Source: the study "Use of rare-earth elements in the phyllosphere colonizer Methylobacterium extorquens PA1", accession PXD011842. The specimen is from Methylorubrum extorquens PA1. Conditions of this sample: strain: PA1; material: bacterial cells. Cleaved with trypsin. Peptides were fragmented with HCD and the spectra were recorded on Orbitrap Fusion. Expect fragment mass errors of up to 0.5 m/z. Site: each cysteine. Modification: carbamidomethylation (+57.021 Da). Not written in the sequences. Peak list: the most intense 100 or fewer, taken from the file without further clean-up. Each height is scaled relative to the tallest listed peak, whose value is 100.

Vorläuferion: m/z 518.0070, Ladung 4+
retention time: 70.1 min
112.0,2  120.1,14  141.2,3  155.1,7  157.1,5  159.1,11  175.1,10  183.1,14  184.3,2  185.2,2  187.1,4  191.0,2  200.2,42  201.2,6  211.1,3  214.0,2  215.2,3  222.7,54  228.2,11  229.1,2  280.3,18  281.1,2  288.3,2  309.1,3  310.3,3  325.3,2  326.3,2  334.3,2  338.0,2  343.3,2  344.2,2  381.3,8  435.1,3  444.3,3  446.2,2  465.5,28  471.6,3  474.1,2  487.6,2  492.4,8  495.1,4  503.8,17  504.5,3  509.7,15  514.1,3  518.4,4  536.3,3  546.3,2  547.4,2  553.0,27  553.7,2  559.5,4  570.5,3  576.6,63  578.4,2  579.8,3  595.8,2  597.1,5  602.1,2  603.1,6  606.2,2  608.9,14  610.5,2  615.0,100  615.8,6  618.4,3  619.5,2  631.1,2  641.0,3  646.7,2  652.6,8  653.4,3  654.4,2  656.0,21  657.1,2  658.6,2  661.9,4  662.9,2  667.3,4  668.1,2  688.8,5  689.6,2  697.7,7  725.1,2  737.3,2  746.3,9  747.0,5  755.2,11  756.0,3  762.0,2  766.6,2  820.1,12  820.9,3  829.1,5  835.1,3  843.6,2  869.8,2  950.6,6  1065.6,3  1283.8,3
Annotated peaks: F immonium 120.1, y1 175.1, a2 200.2, b2-NH3 211.1, y3++ 222.7, b2 228.2, y4++ 280.3, b3 343.3, y6++ 381.3, y3 444.3, y11+++ 465.5, y13+++ 553.0, y14+++ 576.6, y15-H2O+++ 608.9, y15+++ 615.0, y10++ 661.9, y12++ 755.2
Putative peptide: NLDAFDALYRESDDLRR, probability 0.99
Modifications: none
Molecular formula: C88H137N27O31
Matched intensity: 55%
Bonds covered: 10 of 16
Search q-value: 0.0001
Protein: ATP synthase subunit delta (atpH, A9W2R4)
Position in protein: 38-54
Order not fixed by the main ion series: N1-L2, L8-E11, S12-D13, L15-R16